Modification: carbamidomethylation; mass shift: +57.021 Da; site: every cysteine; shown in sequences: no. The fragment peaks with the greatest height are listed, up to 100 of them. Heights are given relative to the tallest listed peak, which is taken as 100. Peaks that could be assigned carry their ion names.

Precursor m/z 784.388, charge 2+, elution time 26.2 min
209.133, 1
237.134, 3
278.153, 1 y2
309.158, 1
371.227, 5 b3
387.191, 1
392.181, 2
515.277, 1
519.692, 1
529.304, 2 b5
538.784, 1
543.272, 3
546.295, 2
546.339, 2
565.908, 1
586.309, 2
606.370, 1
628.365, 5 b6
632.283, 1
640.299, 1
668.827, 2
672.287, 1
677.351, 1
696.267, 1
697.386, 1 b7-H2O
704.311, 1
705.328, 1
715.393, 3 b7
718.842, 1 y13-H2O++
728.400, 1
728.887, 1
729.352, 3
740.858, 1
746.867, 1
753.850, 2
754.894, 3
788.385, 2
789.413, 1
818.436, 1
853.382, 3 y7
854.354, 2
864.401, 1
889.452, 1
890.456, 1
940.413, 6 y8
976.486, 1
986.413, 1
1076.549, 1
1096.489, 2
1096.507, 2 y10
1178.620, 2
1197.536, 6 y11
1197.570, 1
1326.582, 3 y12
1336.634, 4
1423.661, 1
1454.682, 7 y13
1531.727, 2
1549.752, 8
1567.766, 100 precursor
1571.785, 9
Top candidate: IKETGVSPSFDEMK (prob. 99%)
PTMs: none; Molecular formula: C68H110N16O24S; Protein match: LexA repressor (lexA, Q9A724); Residues: 17-30; Organism: Caulobacter vibrioides; Order not shown by the fragments: P8-E12, M13-K14

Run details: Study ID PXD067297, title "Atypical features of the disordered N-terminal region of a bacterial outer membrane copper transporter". The sample material stems from Caulobacter vibrioides NA1000. Peptides were generated by digestion with trypsin. The instrument was timsTOF Pro.